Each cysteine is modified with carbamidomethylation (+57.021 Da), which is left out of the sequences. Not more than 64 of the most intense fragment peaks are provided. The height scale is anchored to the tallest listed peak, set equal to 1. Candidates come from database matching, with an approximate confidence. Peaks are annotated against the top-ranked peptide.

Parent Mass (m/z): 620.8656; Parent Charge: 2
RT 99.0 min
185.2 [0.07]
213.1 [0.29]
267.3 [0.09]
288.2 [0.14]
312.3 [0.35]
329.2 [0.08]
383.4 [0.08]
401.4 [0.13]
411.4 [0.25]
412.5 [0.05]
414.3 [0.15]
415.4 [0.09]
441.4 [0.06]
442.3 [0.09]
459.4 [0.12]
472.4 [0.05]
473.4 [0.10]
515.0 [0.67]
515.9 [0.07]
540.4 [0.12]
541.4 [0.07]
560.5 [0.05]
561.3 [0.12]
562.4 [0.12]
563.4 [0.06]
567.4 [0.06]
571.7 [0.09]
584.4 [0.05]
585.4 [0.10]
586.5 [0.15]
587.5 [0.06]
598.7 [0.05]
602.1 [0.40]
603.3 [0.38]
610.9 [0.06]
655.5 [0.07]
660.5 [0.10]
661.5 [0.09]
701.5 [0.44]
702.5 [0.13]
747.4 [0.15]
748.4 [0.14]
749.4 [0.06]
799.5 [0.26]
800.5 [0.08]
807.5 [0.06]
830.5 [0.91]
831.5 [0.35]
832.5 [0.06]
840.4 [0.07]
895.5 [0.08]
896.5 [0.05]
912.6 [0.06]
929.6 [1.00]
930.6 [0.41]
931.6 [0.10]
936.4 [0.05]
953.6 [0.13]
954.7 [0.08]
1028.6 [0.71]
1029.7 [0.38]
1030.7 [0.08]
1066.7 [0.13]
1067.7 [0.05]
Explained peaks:
ion	m/z
y2 +IR	288.2
y5 +YIH	701.5
y6 +V	800.5
b4	441.4
b5 +V	540.4
b8 +YIH	953.6
b9 +I	1066.7
b7-NH3	799.5
y5 iso1	702.5
b8 iso1	954.7
Match: RGNIVYIHIR, probability 90%
Modifications: none
Chemical formula: C56H93N19O13
Calculated mass: 1239.7200 Da
Share of listed intensity explained: 14%
Cleavages seen: 4 of 9
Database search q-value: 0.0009
Protein match: SANT and BTB domain regulator of class switch recombination (SANBR, Q6NSI8)
Protein positions: 354-363
Organism: Homo sapiens
Neutral mass: 1239.717 Da

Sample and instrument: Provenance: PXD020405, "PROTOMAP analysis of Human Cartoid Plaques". The sample analysed here came from Homo sapiens. Recorded for this sample: material: carotid atherosclerotic plaque tissue; clinical group: carotid atherosclerosis; method: SDS-PAGE in-gel tryptic digest, label-free LC-MS/MS; fraction: gel band 18. Protein cleavage by trypsin. Precursors were fragmented using CID. Fragments were measured at unit resolution, so match them within 0.5 m/z.